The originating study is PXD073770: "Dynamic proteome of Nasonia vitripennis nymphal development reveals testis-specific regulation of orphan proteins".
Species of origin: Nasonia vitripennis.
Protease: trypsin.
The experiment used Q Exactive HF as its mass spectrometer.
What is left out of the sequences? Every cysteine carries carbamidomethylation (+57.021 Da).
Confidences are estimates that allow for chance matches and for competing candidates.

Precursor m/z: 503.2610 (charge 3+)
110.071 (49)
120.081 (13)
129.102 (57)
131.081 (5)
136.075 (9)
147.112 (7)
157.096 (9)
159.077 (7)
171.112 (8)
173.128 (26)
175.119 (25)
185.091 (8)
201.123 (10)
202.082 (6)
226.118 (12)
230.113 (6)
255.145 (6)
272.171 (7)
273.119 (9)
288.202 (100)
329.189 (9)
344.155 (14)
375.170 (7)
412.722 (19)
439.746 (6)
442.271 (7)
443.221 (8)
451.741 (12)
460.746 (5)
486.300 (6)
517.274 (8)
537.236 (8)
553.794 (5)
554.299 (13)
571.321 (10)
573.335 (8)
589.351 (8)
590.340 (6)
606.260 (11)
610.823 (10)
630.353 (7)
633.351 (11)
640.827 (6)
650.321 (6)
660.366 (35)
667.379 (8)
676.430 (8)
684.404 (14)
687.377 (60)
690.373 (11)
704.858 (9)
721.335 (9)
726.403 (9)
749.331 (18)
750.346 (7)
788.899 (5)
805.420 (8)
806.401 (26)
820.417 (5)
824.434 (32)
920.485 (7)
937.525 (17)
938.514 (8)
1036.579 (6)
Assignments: immonium Y 136.075, y1 175.119, y2-NH3 255.145, y2 272.171, b6(2+) 375.170, y4 486.300, y5 573.335, y6 660.366, b6 749.331
Candidates:
  YRPTCAVSSTLPR (prob. 90%)
Modifications: only the fixed ones
Formula: C64H106N20O20S
Precursor mass error: -0.1 ppm
Share of listed intensity explained: 13%
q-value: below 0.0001
Probably mixed in: KNSAAVLHGINDLR/3 at m/z 503.28, with y2 288.202, y4 517.274, b6 571.321, y5 630.353, b7 684.404, y6 687.377, y7 824.434, y8 937.525